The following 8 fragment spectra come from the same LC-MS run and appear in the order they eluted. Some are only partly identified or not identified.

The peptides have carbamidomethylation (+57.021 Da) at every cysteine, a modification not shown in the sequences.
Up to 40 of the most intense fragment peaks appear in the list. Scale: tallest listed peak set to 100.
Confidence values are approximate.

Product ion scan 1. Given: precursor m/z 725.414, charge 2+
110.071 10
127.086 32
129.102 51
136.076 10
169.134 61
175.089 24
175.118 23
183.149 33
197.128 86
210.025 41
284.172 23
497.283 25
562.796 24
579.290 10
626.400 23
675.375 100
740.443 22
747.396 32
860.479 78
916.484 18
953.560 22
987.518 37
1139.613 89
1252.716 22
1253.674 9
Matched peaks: y1+ +R (175.118), y6+ (626.400), y7+ +N (740.443), y9+ +NV (953.560), y11+ +GE (1139.613), y12+ +I (1252.716), y13++ +P (675.375), b2+ +VP (197.128), a2+ (169.134)
Likeliest peptide: VPIGENVNPAVIAR at M+1
ID confidence: 0.99
Close rivals: none
Modified residues: none; Calculated mass: 1447.8147 Da

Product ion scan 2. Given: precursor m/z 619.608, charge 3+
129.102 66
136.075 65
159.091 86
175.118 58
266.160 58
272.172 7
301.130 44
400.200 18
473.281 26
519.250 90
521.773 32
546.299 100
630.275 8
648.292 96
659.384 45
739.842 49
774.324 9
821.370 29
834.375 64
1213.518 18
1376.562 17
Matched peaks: y1+ +R (175.118), y4+ +TQD (519.250), y5+ +E (648.292), y6+ +W (834.375), b2+ +YH (301.130), b3+ +V (400.200), b7+ (774.324), y5-H2O+ (630.275), immonium Y (136.075), immonium W (159.091)
Likeliest peptide: YHVMGEGFTWETQDR at M+1
ID confidence: 0.99
Close rivals: none
Modified residues: none; Calculated mass: 1854.7995 Da

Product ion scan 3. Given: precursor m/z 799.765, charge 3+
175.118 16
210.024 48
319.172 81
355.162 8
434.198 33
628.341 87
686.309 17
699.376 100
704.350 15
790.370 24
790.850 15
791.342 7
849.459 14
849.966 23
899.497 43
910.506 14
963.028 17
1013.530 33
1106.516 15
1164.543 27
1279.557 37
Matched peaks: y1+ +R (175.118), y6+ (628.341), y10+ (1013.530), y18++ (963.028), b7+ (699.376), b9+ +TV (899.497), b16++ (849.459), b4-H2O+ (355.162), b16++ 13C (849.966)
Likeliest peptide: VGESVQVTVEKNINTVAPADVAR at M+1
ID confidence: 0.90
Close rivals: none
Modified residues: none; Calculated mass: 2395.2707 Da

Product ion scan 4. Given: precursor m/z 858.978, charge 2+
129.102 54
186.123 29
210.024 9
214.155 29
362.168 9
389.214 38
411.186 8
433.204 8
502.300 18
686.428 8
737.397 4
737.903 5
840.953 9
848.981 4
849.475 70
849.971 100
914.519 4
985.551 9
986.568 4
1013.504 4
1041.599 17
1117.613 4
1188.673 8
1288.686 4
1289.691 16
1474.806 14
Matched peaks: y3+ +NQK (389.214), y4+ +I (502.300), y6+ +AI (686.428), y9+ +AID (985.551), y12+ +TAM (1288.686), y14++ +GK (737.397), b9+ (914.519), y1-H2O+ (129.102), a2+ (214.155), precursor-H2O++ (848.981), precursor-NH3++ (849.475), y14++ 13C (737.903), precursor-NH3++ 13C (849.971), y12+ 13C (1289.691)
Likeliest peptide: QIGKTAMAIDAIINQK at M+2
ID confidence: 0.90
Close rivals: none
Modified residues: none; Calculated mass: 1713.9447 Da

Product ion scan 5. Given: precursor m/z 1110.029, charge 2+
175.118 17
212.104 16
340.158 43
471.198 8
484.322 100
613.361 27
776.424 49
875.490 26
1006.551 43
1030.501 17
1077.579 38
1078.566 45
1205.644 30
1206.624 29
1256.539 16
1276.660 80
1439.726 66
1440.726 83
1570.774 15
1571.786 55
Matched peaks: y1+ +R (175.118), y4+ +PLV (484.322), y5+ +E (613.361), y6+ +Y (776.424), y7+ +V (875.490), y9+ +AM (1077.579), y10+ +Q (1205.644), y11+ +A (1276.660), y12+ +Y (1439.726), y13+ +M (1570.774), internal-PN (212.104), internal-PNQ (340.158), internal-PNQM (471.198), y12+ 13C (1440.726), y13+ 13C (1571.786)
Likeliest peptide: GYSPNQMYAQAMVYEPLVR at M+2
ID confidence: 0.98
Close rivals: none
Modified residues: none; Calculated mass: 2216.0394 Da

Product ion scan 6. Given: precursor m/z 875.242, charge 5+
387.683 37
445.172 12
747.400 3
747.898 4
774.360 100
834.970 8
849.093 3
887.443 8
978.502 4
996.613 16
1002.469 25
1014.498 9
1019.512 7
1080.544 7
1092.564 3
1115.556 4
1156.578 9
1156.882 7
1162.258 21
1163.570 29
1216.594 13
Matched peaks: y7+ (774.360), y7++ (387.683), y8+ +I (887.443), y9+ +D (1002.469), y10+ +I (1115.556), y11+ +T (1216.594), b18++ (1014.498), b20++ +GV (1092.564), b27+++ (1019.512), b31+++ (1162.258), y21-H2O++ (1163.570), b4-H2O+ (445.172)
Likeliest peptide: EGFEMAVGRPEVIIREVDGVKQEPFENVTIDIPEESQGK at M+1
ID confidence: 0.55
Close rivals: none

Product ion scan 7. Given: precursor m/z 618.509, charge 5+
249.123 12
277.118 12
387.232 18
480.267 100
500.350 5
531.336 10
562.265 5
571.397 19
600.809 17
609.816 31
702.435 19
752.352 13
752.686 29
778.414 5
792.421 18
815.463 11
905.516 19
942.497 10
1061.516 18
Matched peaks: y4+ (500.350), y5+ +A (571.397), y6+ +M (702.435), b10++ (562.265), b20+++ (752.352), b20+++ 13C (752.686)
Likeliest peptide: HGAYLIEHSDLAGFSREDQQMMALLVR at M+1
ID confidence: 0.40
Close rivals: HGAYLIEHSDLAGFSRDEQQMMALLVR at M+1 (0.15); HGAYLIEHSDLAGFSRDEQLM[+15.9949]MALLVR (0.05)
More than one sequence is compatible with the scan.

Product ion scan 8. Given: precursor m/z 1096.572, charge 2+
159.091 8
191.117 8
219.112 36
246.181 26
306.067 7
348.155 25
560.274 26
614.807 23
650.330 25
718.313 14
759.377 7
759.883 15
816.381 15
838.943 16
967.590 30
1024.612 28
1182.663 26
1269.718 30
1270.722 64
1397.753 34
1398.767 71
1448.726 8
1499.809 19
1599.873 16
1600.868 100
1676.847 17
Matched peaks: y9+ (967.590), y10+ +G (1024.612), y12+ +SA (1182.663), y13+ +S (1269.718), y15+ +GA (1397.753), y17+ +TT (1599.873), immonium W (159.091), y13+ 13C (1270.722), y15+ 13C (1398.767), y17+ 13C (1600.868)
Likeliest peptide: GSWFLTTGASSAGPGIELLLGR at M+2
ID confidence: 0.90
Close rivals: none
Modified residues: none; Calculated mass: 2189.1481 Da

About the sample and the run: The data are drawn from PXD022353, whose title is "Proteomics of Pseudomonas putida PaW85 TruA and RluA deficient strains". In terms of species, the sample is from Pseudomonas putida KT2440. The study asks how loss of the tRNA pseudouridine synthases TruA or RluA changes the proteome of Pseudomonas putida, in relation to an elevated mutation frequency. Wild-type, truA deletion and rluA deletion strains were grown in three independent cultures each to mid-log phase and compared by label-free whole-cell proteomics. Recorded for this sample: strain: PaW85 (KT2440 isogenic); material: whole cells; genotype: truA deletion; medium: M9 glucose + casamino acids; time: mid-log phase. The peptides come from proteins digested with trypsin. Recorded on LTQ Orbitrap XL.